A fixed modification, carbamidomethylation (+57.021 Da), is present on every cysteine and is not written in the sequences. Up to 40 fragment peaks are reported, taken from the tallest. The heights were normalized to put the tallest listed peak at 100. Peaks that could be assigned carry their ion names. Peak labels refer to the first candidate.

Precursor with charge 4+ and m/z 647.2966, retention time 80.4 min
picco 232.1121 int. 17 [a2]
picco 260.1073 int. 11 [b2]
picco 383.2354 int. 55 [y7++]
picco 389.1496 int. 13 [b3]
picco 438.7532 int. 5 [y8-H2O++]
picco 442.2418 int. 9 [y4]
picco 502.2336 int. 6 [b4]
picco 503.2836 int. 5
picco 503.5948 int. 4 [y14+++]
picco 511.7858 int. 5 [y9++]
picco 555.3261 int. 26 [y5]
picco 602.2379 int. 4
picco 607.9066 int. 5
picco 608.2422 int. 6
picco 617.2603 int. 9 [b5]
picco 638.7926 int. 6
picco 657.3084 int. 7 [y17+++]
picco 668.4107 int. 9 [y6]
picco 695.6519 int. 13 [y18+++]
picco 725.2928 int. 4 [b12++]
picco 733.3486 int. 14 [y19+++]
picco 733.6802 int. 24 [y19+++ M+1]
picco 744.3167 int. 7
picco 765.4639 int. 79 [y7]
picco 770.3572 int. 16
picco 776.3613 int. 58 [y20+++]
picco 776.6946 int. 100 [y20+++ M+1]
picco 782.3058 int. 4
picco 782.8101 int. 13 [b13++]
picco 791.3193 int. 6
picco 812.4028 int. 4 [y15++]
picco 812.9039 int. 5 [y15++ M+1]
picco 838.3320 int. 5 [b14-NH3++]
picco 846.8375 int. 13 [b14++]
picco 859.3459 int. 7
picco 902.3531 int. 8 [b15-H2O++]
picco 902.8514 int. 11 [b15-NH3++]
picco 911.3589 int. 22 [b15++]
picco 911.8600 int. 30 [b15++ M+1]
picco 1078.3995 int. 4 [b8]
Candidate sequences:
* CVELDCWDGKGEDQEPIITHGK	0.99
PTMs: only the fixed ones
Chemical formula: C109H168N30O39S2
Calculated mass: 2585.1526 Da
Error: +1.8 ppm
Cleavages seen: 13 of 21
From protein: 1-phosphatidylinositol 4,5-bisphosphate phosphodiesterase (Plcb4, Q91UZ1)
Position in protein: 356-377
Protein's organism: Mus musculus
Neutral mass: 2585.157 Da
Order taken from the database: C1-V2, C6-W7, G9-E12, T19-K22

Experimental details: This sample is of Mus musculus origin. The sample: run type: fraction series; strain: C57BL/6; material: cerebellum; extract: synaptosome fraction; treatment: DSSO cross-linking; fraction: SCX fraction 17. enzyme=trypsin. Tandem mass spectra were obtained on LTQ Orbitrap Elite by means of CID fragmentation.